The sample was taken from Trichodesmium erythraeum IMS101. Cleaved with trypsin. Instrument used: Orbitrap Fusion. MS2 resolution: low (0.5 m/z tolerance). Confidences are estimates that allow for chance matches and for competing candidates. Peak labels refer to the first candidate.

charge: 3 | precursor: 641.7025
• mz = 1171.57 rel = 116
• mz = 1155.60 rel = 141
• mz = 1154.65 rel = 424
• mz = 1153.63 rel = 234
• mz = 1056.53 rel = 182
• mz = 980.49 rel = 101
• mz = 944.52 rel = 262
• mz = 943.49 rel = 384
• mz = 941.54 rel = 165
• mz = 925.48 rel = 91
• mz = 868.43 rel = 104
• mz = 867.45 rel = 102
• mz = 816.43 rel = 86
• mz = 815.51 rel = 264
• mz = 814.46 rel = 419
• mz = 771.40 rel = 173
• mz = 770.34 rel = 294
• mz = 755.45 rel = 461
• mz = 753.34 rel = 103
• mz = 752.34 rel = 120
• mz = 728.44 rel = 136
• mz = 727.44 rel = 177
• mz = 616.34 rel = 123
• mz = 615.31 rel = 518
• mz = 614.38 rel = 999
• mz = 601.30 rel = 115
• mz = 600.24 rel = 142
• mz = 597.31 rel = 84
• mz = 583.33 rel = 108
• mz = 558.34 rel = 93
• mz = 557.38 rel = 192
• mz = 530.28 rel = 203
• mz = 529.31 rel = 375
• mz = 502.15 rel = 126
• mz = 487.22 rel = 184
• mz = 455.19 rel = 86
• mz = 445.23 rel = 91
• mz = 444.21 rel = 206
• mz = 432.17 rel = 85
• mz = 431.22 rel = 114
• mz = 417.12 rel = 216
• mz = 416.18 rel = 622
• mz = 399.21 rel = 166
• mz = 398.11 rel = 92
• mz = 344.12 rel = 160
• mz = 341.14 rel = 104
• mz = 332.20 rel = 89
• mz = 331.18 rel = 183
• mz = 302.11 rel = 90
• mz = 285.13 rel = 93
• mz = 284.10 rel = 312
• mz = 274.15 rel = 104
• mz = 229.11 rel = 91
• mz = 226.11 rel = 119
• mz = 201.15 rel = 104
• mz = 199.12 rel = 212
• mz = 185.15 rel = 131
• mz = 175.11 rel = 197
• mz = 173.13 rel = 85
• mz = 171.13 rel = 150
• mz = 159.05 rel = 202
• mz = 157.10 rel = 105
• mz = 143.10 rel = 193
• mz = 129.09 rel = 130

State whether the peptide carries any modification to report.
Modifications to report: none.

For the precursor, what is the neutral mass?
Multiplying (m/z − 1.00728) by 3 gives a neutral mass of 1922.086 Da.

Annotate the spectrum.
y1 +R at 175.11; y2 +V at 274.15; y3 +G at 331.18; y4 +I at 444.21; y5 +L at 557.38; y6 +G at 614.38; y7 +I at 727.44; y8 +S at 814.46; y9 +E at 943.49; y10 +I at 1056.53; y10^2 at 529.31; y11 +P at 1153.63; b2 +GL at 171.13; b3 +L at 284.10; b8 at 770.34; b9 +P at 867.45; b10 +I at 980.49; y1-H2O at 157.10; y6-NH3 at 597.31; b8-H2O at 752.34; a2 at 143.10; y5 M+1 at 558.34; y6 M+1 at 615.31; b8 M+1 at 771.40; y8 M+1 at 815.51; y9 M+1 at 944.52

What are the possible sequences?
  GLLAGDKDPIESIGLIGVR (secure)

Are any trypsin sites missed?
1, namely after K7.

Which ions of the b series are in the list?
b2, b3, b8, b9 and b10.

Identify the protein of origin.
Phycobilisome protein (Tery_4799, Q10VH4), residues 66 to 84.